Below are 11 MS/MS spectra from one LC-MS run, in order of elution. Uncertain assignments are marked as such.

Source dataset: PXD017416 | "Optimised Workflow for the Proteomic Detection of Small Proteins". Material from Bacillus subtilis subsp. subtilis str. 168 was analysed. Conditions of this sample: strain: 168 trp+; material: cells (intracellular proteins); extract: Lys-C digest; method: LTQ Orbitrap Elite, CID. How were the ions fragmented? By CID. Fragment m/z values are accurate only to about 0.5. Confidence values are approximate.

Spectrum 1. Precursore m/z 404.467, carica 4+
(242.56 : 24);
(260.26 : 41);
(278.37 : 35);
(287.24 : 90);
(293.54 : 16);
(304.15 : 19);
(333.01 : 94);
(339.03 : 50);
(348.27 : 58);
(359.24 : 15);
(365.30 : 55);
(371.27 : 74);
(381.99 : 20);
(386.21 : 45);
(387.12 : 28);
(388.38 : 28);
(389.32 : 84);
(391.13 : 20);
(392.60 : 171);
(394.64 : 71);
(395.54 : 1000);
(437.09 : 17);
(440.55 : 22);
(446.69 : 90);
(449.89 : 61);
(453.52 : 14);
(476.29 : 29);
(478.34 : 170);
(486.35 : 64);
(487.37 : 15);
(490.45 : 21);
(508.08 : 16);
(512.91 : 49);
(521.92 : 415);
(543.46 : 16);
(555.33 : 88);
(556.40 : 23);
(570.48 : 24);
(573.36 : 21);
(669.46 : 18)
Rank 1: LRELDRN[+0.9840]GSPSEIK - likely, 80%; or LRELDR[+0.9840]NGSPSEIK - unlikely, 10%
Too few site-determining ions to place the modification firmly.
Protein: Repressor Rok (rok, O34857)
Measured neutral mass: 1613.839 Da
Fragment matches under the best match:
260.26	y2
389.32	y3
476.29	y4
573.36	y5
287.24	y5^2
392.60	b6^2
449.89	b7^2
478.34	b8^2
521.92	b9^2
570.48	b10^2
555.33	y5-18

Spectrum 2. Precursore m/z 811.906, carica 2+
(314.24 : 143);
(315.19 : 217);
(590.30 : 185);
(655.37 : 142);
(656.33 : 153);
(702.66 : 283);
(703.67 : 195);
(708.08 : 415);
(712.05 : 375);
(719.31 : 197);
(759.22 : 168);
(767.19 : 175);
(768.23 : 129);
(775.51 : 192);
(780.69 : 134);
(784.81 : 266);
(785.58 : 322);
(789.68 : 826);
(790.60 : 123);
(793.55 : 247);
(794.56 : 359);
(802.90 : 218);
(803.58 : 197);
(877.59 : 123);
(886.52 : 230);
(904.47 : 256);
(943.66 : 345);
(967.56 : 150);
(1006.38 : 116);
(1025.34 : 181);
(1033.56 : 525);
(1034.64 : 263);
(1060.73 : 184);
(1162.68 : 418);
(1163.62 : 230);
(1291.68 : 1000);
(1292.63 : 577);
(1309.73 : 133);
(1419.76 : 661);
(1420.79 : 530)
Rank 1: SLIGERFTEEEQK[+57.0215] - possible, 60%; or SLIGERFTEEE[+57.0215]QK - unlikely, 10%
Too few site-determining ions to place the modification firmly.
Measured neutral mass: 1621.797 Da
Fragment matches under the best match:
590.30	y4
719.31	y5
967.56	y7
1309.73	y10
655.37	y10^2
712.05	y11^2
314.24	b3
656.33	b6
904.47	b8
1033.56	b9
1162.68	b10
1291.68	b11
1419.76	b12
315.19	y2-17
785.58	b7-18
886.52	b8-18
775.51	a7
802.90	precursor-18^2
1034.64	b9 iso1
1163.62	b10 iso1
1292.63	b11 iso1
1420.79	b12 iso1

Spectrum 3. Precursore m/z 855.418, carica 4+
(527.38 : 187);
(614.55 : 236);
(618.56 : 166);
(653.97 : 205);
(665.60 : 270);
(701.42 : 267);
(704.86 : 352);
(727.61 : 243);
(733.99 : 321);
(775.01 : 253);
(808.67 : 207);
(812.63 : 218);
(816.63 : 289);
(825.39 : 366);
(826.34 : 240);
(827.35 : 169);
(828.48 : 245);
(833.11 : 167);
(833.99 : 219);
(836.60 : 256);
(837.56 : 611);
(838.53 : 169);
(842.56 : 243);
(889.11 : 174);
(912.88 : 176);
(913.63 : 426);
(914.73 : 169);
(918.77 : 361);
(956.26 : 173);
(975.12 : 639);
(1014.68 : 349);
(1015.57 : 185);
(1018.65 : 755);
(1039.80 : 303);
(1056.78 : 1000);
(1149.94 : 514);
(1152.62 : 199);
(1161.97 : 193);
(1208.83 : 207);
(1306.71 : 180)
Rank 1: LIGHSEQELLDAPVSYEAGRQETASALEM[+15.9949]EK isolated at M+1 - likely, 80%
Measured neutral mass: 3417.643 Da (M+1 peak)
Fragment matches:
1056.78	y19^2
1149.94	y21^2
618.56	b11^2
1306.71	b12
653.97	b12^2
808.67	b22^3
918.77	b26^3
956.26	b27^3
704.86	y19^3 or y12^2

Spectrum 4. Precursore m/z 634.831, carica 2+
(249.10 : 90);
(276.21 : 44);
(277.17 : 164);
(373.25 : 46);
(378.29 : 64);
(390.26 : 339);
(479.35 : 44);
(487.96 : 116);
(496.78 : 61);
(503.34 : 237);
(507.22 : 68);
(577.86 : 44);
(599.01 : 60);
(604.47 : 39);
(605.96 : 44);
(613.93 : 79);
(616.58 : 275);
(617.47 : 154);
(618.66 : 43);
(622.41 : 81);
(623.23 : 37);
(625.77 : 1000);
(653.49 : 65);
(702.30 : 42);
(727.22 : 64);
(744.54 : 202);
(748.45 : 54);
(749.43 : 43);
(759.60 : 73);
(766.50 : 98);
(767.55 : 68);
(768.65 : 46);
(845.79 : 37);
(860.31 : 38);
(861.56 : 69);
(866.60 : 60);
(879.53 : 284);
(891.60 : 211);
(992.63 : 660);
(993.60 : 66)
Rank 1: FETFQILNEK - confident, 99%
PTMs: none
Protein: Pyruvate dehydrogenase E1 component subunit alpha (pdhA, P21881)
Measured neutral mass: 1267.647 Da
Cleavage: one end was not made by the enzyme
Fragment matches:
276.21	y2
390.26	y3
503.34	y4
616.58	y5
744.54	y6
891.60	y7
992.63	y8
277.17	b2
378.29	b3
653.49	b5
766.50	b6
879.53	b7
993.60	b8
373.25	y3-17
487.96	y8-18^2
507.22	b4-18
748.45	b6-18
861.56	b7-18
249.10	a2
625.77	precursor-18^2

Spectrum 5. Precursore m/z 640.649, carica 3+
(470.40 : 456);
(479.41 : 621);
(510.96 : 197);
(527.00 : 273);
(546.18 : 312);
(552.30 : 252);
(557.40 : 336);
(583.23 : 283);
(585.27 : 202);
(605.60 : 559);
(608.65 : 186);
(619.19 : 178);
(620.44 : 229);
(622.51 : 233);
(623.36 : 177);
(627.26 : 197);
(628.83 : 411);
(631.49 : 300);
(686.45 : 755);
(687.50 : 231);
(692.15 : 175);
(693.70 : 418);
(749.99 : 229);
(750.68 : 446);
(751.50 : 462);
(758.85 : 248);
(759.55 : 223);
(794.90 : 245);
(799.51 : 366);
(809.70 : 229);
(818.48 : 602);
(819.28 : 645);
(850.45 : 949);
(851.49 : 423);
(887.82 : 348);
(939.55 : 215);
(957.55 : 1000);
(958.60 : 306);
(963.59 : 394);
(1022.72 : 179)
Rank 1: [+26.0157]-EEHLTDVIGTLESHGEK - likely, 80%
Measured neutral mass: 1918.925 Da
Fragment matches:
470.40	y4
557.40	y5
686.45	y6
799.51	y7
957.55	y9
479.41	y9^2
693.70	y13^2
749.99	y14^2
818.48	y15^2
546.18	y15^3
751.50	b6
850.45	b7
963.59	b8
510.96	b9^2
887.82	b16^2
939.55	y9-18
527.00	y10-18^2
809.70	y15-18^2
687.50	y6 iso1
851.49	b7 iso1
958.60	y9 iso1

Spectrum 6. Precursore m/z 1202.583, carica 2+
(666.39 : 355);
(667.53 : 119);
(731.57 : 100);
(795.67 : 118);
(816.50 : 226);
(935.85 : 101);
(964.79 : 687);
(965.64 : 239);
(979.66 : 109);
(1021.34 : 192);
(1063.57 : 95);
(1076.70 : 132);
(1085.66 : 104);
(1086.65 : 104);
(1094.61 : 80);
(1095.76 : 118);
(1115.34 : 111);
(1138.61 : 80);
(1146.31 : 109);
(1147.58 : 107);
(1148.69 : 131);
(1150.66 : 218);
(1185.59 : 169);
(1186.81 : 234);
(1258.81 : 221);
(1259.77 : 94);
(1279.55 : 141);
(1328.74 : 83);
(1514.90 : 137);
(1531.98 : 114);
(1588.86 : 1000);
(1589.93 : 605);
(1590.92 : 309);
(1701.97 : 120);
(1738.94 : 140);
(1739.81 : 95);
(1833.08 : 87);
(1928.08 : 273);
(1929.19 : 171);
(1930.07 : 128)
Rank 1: AYELPELPYAYDALEPH[+57.0215]IDK - possible, 50%; or AYELPELPYAYDALEPHID[+57.0215]K - unlikely, 25%
Too few site-determining ions to place the modification firmly.
Measured neutral mass: 2403.151 Da
Fragment matches under the best match:
666.39	y5
979.66	y8
1094.61	y9
1328.74	y11
1588.86	y13
1701.97	y14
1928.08	y16
964.79	y16^2
1021.34	y17^2
1085.66	y18^2
816.50	b7
1076.70	b9
1147.58	b10
1738.94	b15
667.53	y5 iso1
1589.93	y13 iso1
1739.81	b15 iso1
1929.19	y16 iso1

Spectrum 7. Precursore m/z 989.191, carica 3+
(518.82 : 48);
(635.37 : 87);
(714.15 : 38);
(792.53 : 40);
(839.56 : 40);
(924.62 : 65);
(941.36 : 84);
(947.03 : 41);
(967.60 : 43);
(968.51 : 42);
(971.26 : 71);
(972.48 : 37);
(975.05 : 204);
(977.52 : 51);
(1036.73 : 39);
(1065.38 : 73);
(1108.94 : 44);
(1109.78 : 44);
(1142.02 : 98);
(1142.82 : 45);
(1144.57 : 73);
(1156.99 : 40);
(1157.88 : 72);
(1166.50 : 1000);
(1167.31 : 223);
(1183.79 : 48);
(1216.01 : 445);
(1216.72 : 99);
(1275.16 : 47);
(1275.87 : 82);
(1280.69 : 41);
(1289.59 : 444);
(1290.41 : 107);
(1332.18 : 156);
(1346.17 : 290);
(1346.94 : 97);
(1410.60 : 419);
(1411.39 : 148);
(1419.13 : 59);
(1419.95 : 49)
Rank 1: unassigned
Measured neutral mass: 2964.551 Da

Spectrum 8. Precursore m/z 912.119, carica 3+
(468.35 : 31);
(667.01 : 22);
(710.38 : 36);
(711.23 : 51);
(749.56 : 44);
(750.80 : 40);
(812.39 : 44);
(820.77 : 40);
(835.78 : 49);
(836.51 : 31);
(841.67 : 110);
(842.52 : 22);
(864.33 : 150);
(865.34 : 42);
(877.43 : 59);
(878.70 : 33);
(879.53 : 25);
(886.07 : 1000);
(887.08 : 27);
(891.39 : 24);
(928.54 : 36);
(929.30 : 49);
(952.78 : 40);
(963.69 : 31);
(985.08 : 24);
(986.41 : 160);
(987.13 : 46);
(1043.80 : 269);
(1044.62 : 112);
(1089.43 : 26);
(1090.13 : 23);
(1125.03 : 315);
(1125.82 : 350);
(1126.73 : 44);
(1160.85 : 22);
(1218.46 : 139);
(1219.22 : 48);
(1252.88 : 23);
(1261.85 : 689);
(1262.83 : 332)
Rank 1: VISWYDN[+0.9840]ESGYSNRVVDLAAYIAK - likely, 80%; or VISWYDNESGYSN[+0.9840]RVVDLAAYIAK - unlikely, 10%
Too few site-determining ions to place the modification firmly.
Protein: Glyceraldehyde-3-phosphate dehydrogenase 1 (gapA, P09124)
Measured neutral mass: 2733.335 Da
Fragment matches under the best match:
864.33	y8
667.01	y12^2
710.38	y13^2
928.54	y17^2
986.41	y18^2
1043.80	y19^2
1125.03	y20^2
1261.85	y22^2
841.67	y22^3
886.07	b15^2
1218.46	y11 or y21^2
865.34	y8 iso1

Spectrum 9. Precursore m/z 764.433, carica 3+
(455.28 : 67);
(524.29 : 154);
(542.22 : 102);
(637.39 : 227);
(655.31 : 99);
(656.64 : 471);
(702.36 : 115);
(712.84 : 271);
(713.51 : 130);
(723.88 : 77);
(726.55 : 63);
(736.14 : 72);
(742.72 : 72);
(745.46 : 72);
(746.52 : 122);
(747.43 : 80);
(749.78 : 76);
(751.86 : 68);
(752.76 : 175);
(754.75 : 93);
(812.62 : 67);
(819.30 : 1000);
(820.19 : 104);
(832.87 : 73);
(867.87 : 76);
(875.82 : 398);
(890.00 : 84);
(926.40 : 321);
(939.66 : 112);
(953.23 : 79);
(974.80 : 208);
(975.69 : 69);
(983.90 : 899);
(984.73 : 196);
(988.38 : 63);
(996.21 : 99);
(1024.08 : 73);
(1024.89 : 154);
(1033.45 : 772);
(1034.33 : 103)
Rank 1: [+26.0157]-EAVDTLIVIPNDRILEIVDK - unlikely, 35%
Measured neutral mass: 2290.277 Da
Fragment matches:
656.64	y11^2
819.30	y14^2
875.82	y15^2
926.40	y16^2
983.90	y17^2
1033.45	y18^2
542.22	b5
655.31	b6
812.62	y7-17
974.80	y17-18^2
1024.08	y18-18^2
524.29	b5-18
637.39	b6-18
712.84	y12^2 or y19^3

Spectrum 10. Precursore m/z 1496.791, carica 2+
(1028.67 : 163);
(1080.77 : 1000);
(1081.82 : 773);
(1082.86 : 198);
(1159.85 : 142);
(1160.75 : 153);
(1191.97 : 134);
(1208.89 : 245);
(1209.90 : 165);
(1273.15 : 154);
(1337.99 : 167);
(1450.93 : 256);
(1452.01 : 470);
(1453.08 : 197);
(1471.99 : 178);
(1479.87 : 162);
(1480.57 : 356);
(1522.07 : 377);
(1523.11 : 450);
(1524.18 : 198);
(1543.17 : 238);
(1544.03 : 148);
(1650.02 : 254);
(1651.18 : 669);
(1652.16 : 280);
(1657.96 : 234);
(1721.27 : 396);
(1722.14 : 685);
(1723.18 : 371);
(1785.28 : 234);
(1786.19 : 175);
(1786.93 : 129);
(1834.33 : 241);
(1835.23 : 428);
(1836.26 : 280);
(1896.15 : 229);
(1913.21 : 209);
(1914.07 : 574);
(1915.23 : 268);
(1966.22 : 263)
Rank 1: NNILSQASQAMLAQANQ[+0.9840]QPQNVLQLLR - unlikely, 25%; or NNILSQASQAMLAQ[+0.9840]ANQQPQNVLQLLR - unlikely, 20%; or NN[+0.9840]ILSQASQAMLAQANQQPQNVLQLLR - unlikely, 10%; or NNILSQ[+0.9840]ASQAMLAQANQQPQNVLQLLR - unlikely, 10%
Too few site-determining ions to place the modification firmly.
Measured neutral mass: 2991.567 Da
Fragment matches under the best match:
1080.77	y9
1208.89	y10
1337.99	y11
1452.01	y12
1523.11	y13
1651.18	y14
1722.14	y15
1835.23	y16
1966.22	y17
1785.28	b17
1913.21	b18
1191.97	y10-17
1896.15	b18-17
1081.82	y9 iso1
1209.90	y10 iso1
1453.08	y12 iso1
1524.18	y13 iso1
1652.16	y14 iso1
1723.18	y15 iso1
1786.19	b17 iso1
1836.26	y16 iso1

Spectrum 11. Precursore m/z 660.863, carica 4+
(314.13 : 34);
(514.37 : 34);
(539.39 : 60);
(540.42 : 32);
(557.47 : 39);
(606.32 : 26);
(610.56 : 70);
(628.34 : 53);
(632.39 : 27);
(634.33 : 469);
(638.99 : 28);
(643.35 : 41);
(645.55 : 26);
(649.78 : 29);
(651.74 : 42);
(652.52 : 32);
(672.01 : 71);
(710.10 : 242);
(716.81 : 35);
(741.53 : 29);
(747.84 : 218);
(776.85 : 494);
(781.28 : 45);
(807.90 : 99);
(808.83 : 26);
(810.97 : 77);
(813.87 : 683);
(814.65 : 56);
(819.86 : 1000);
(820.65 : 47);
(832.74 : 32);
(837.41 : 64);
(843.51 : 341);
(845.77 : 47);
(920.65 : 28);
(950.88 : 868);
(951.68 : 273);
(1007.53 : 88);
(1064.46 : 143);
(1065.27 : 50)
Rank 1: LAESLNLPLEQIMHMPQ[+0.9840]HILLAK - likely, 80%; or LAESLNLPLEQ[+0.9840]IMHMPQHILLAK - unlikely, 10%
Too few site-determining ions to place the modification firmly.
Protein: Uncharacterized protein YycC (yycC, P37481)
Measured neutral mass: 2639.423 Da
Fragment matches under the best match:
557.47	y5
920.65	y8
716.81	y12^2
950.88	y16^2
634.33	y16^3
1007.53	y17^2
1064.46	y18^2
710.10	y18^3
747.84	y19^3
776.85	y20^3
819.86	y21^3
843.51	y22^3
314.13	b3
514.37	b5
628.34	b6
741.53	b7
539.39	y5-18